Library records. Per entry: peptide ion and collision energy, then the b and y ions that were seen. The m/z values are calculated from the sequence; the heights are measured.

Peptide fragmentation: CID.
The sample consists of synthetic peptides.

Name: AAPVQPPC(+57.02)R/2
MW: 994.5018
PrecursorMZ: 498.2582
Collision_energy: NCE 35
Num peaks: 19
143.081 1 b2
175.119 1 y1
240.134 1 b3
265.131 1 y4^2+
329.160 1 y5^2+
335.150 1 y2
339.203 2 b4
427.221 100 y7^2+
432.202 1 y3
462.740 1 y8^2+
467.261 12 b5
529.255 19 y4
564.314 1 b6
657.314 4 y5
661.367 1 b7
756.382 1 y6
821.397 1 b8
853.435 2 y7
924.472 1 y8

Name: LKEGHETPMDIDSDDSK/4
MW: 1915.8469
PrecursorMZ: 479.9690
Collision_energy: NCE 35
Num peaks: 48
147.113 1 y1
175.090 1 y3^2+
186.118 1 b3^2+
189.108 1 b5^3+
214.629 1 b4^2+
232.122 1 b6^3+
234.145 4 y2
242.186 1 b2
276.119 8 y5^2+
283.158 1 b5^2+
298.156 1 b8^3+
333.632 17 y6^2+
341.836 1 b9^3+
349.172 2 y3
371.229 1 b3
380.178 12 b10^3+
390.175 8 y7^2+
398.203 1 b7^2+
417.873 28 b11^3+
446.730 5 b8^2+
447.688 2 y8^2+
456.215 48 b12^3+
464.199 7 y4
485.226 1 b13^3+
497.209 1 y13^3+
512.250 12 b9^2+
513.208 2 y9^2+
516.216 1 y14^3+
523.568 2 b14^3+
551.231 23 y5
559.230 1 y15^3+
561.910 3 b15^3+
565.309 1 b5
569.763 100 b10^2+
612.258 1 y11^2+
626.306 35 b11^2+
666.258 40 y6
683.819 9 b12^2+
694.352 1 b6
727.335 1 b13^2+
745.309 1 y13^2+
779.342 1 y7
795.400 1 b7
838.341 1 y15^2+
892.452 1 b8
894.369 1 y8
1023.493 1 b9
1138.520 1 b10

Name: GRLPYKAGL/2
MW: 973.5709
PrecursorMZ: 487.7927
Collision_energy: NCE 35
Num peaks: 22
189.123 9 y2
214.130 9 b2
260.160 9 y3
276.163 1 y5^2+
294.169 1 b5^2+
324.689 1 y6^2+
327.214 9 b3
358.216 5 b6^2+
381.231 1 y7^2+
388.255 9 y4
393.735 100 b7^2+
422.245 41 b8^2+
424.267 2 b4
459.282 1 y8^2+
551.319 2 y5
587.330 39 b5
648.372 12 y6
715.425 68 b6
761.456 9 y7
786.462 10 b7
843.484 1 b8
917.557 1 y8

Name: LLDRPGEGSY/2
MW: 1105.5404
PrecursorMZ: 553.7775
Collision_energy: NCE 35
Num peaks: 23
182.081 14 y1
227.175 18 b2
269.113 6 y2
298.182 1 b5^2+
326.135 7 y3
342.202 9 b3
391.214 1 b7^2+
419.725 1 b8^2+
440.693 4 y8^2+
455.177 2 y4
463.241 52 b9^2+
497.235 6 y9^2+
498.303 45 b4
512.199 1 y5
595.356 1 b5
609.251 39 y6
652.378 3 b6
765.353 17 y7
781.420 31 b7
838.442 11 b8
880.380 100 y8
925.474 31 b9
993.464 7 y9

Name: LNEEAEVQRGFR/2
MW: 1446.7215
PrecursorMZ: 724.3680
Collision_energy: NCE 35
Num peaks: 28
228.134 11 b2
322.187 5 y2
357.177 9 b3
379.209 33 y3
381.722 26 y6^2+
446.243 4 y7^2+
481.762 100 y8^2+
486.219 6 b4
535.267 9 b9^2+
535.310 9 y4
546.283 90 y9^2+
557.257 5 b5
610.805 72 y10^2+
637.312 4 b11^2+
663.369 11 y5
667.826 24 y11^2+
686.299 10 b6
762.437 36 y6
785.368 3 b7
891.480 7 y7
913.426 3 b8
962.517 8 y8
1069.527 21 b9
1091.559 3 y9
1126.549 6 b10
1220.602 4 y10
1273.617 42 b11
1334.645 1 y11

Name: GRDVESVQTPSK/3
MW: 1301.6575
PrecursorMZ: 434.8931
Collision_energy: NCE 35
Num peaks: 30
147.113 1 y1
166.102 1 y3^2+
214.130 1 b2
214.616 1 b4^2+
216.626 3 y4^2+
234.145 5 y2
279.138 18 b5^2+
280.656 15 y5^2+
322.654 9 b6^2+
329.157 3 b3
330.190 12 y6^2+
331.198 13 y3
372.188 96 b7^2+
373.706 36 y7^2+
428.225 17 b4
432.245 2 y4
438.227 1 y8^2+
486.741 11 b9^2+
535.267 2 b10^2+
545.275 1 y10^2+
557.268 30 b5
560.304 100 y5
578.783 3 b11^2+
623.325 1 y11^2+
644.300 17 b6
659.372 5 y6
743.368 10 b7
746.404 16 y7
871.427 1 b8
875.447 1 y8

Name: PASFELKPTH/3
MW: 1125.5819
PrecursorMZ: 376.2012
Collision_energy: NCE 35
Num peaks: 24
129.066 18 y2^2+
156.077 20 y1
169.097 7 b2
177.592 1 y3^2+
256.129 5 b3
257.124 3 y2
298.182 60 y5^2+
354.177 77 y3
362.703 3 y6^2+
387.213 1 b7^2+
403.198 3 b4
436.237 13 y7^2+
479.753 44 y8^2+
482.272 10 y4
486.263 10 b9^2+
515.272 100 y9^2+
532.240 26 b5
595.356 7 y5
645.324 8 b6
724.399 5 y6
773.419 1 b7
870.472 1 b8
871.467 1 y7
958.499 1 y8

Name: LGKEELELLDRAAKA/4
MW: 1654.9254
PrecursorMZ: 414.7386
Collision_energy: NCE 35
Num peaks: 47
145.097 1 y3^2+
150.108 1 b3^2+
171.113 2 b2
172.780 1 y5^3+
211.122 1 y6^3+
218.150 1 y2
248.817 1 y7^3+
258.666 10 y5^2+
279.150 2 b5^2+
286.512 9 y8^3+
289.187 1 y3
299.208 3 b3
316.180 17 y6^2+
329.526 1 y9^3+
335.692 16 b6^2+
360.224 1 y4
367.221 9 y10^3+
372.722 54 y7^2+
400.213 12 b7^2+
410.235 1 y11^3+
428.250 2 b4
429.264 73 y8^2+
432.910 1 b11^3+
453.249 1 y12^3+
456.589 6 b12^3+
456.755 6 b8^2+
480.268 4 b13^3+
493.785 100 y9^2+
495.947 20 y13^3+
513.297 1 b9^2+
522.966 5 b14^3+
550.327 11 y10^2+
557.293 13 b5
570.811 2 b10^2+
614.848 5 y11^2+
631.352 3 y6
670.377 12 b6
679.370 18 y12^2+
684.380 1 b12^2+
719.899 3 b13^2+
743.417 1 y13^2+
744.436 1 y7
799.420 5 b7
857.520 1 y8
912.504 1 b8
986.563 1 y9
1140.615 1 b10

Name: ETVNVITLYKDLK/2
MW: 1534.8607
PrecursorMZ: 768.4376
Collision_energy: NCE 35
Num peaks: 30
231.098 1 b2
260.197 23 y2
330.166 1 b3
375.224 9 y3
390.237 1 y6^2+
444.209 5 b4
497.303 5 y8^2+
503.319 10 y4
543.277 11 b5
546.837 2 y9^2+
581.329 1 b10^2+
603.858 17 y10^2+
653.392 26 y11^2+
656.361 7 b6
666.382 25 y5
695.385 4 b12^2+
703.916 17 y12^2+
757.409 2 b7
779.466 15 y6
870.493 3 b8
880.514 65 y7
993.598 100 y8
1033.556 4 b9
1092.666 17 y9
1161.651 2 b10
1206.709 20 y10
1276.678 60 b11
1305.778 4 y11
1389.762 12 b12
1406.825 1 y12

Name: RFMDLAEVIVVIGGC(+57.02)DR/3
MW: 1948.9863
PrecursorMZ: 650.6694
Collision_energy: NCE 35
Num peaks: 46
218.112 1 b3^2+
254.103 1 y4^2+
275.626 1 b4^2+
290.146 2 y2
304.177 1 b2
332.168 1 b5^2+
339.155 1 y6^2+
367.686 1 b6^2+
388.690 1 y7^2+
432.208 1 b7^2+
435.217 1 b3
438.224 2 y8^2+
450.177 8 y3
481.742 6 b8^2+
507.198 55 y4
538.284 22 b9^2+
544.300 1 y10^2+
550.244 2 b4
564.219 85 y5
587.818 52 b10^2+
637.352 65 b11^2+
644.340 4 y12^2+
663.328 1 b5
677.304 21 y6
693.894 100 b12^2+
700.882 1 y13^2+
722.405 92 b13^2+
734.365 2 b6
750.916 12 b14^2+
758.395 2 y14^2+
776.372 11 y7
823.916 1 y15^2+
830.931 7 b15^2+
863.408 2 b7
875.440 7 y8
888.445 7 b16^2+
897.450 1 y16^2+
962.476 3 b8
988.524 1 y9
1075.560 5 b9
1087.593 1 y10
1174.629 4 b10
1216.635 1 y11
1273.697 3 b11
1287.673 1 y12
1386.781 1 b12

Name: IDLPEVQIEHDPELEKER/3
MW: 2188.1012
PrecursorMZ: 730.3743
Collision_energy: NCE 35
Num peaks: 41
229.118 9 b2
281.153 1 y4^2+
304.162 2 y2
337.695 2 y5^2+
342.202 17 b3
402.217 1 y6^2+
432.257 8 y3
439.255 4 b4
450.743 72 y7^2+
508.256 9 y8^2+
561.299 7 y4
568.298 4 b5
576.786 14 y9^2+
587.809 1 b10^2+
641.307 9 y10^2+
645.322 3 b11^2+
667.366 6 b6
674.383 14 y5
693.849 9 b12^2+
697.849 21 y11^2+
758.370 3 b13^2+
761.878 24 y12^2+
795.425 3 b7
803.426 3 y6
811.413 30 y13^2+
814.912 3 b14^2+
875.934 37 y14^2+
879.433 2 b15^2+
900.479 27 y7
908.509 22 b8
943.481 1 b16^2+
981.002 100 y16^2+
1008.002 6 b17^2+
1015.505 3 y8
1037.551 3 b9
1152.564 1 y9
1174.610 3 b10
1281.607 1 y10
1289.637 20 b11
1394.691 1 y11
1515.733 1 b13

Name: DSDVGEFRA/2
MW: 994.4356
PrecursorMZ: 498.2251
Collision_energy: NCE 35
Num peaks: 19
203.066 4 b2
246.156 4 y2
290.148 1 y5^2+
318.093 22 b3
339.682 1 y6^2+
393.224 17 y3
397.196 4 y7^2+
417.162 48 b4
440.712 2 y8^2+
453.701 41 b8^2+
474.183 7 b5
522.267 7 y4
579.289 100 y5
603.226 8 b6
678.357 13 y6
750.294 3 b7
793.384 12 y7
880.416 1 y8
906.395 1 b8

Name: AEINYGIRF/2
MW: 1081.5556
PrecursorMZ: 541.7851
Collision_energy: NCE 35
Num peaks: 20
166.086 8 y1
201.087 35 b2
314.171 17 b3
322.187 38 y2
328.182 1 y5^2+
385.203 2 y6^2+
428.214 17 b4
435.271 11 y3
441.745 66 y7^2+
459.246 54 b8^2+
492.293 100 y4
506.267 6 y8^2+
591.277 31 b5
648.299 4 b6
655.356 52 y5
761.383 14 b7
769.399 79 y6
882.483 64 y7
917.484 20 b8
1011.526 1 y8